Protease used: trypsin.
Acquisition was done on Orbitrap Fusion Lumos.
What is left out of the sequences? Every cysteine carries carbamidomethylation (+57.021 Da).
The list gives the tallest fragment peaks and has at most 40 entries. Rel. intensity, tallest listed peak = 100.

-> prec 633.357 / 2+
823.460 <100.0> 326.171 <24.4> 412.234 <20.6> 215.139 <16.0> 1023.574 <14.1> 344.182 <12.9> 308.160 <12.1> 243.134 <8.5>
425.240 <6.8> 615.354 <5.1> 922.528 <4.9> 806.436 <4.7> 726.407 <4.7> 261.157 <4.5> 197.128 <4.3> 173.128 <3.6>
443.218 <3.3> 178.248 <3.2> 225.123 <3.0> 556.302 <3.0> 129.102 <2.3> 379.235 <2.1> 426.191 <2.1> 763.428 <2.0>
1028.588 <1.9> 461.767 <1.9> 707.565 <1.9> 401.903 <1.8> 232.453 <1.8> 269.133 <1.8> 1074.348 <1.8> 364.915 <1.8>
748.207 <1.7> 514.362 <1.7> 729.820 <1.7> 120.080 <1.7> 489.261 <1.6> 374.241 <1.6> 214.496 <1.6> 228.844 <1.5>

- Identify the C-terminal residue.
  Arginine, written R.

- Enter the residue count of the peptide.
  A total of 11 residues.

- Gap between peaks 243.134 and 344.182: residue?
  A residue mass of 101.048, that of threonine (T), matches the observed gap of 101.048.

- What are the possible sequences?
  EITVPGILHMR (almost certain)

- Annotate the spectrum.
  197.128 int. VP, 215.139 a2, 225.123 b2-H2O, 243.134 b2, 326.171 b3-H2O, 344.182 b3, 412.234 y7++, 425.240 b4-H2O, 426.191 y3-NH3, 443.218 y3, 461.767 y8++, 556.302 y4, 726.407 y6, 806.436 y7-NH3, 823.460 y7, 922.528 y8, 1023.574 y9

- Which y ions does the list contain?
  y3, y4, y6, y7, y8 and y9.

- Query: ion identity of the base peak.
  The peak at m/z 823.460 comes from y7, that is, the last 7 residues (PGILHMR), charge 1+.

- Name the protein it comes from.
  Phage tail protein (CTM59_10840, A0A2M8TIH2), residues 78 to 88; number of other genes with the same peptide: 13.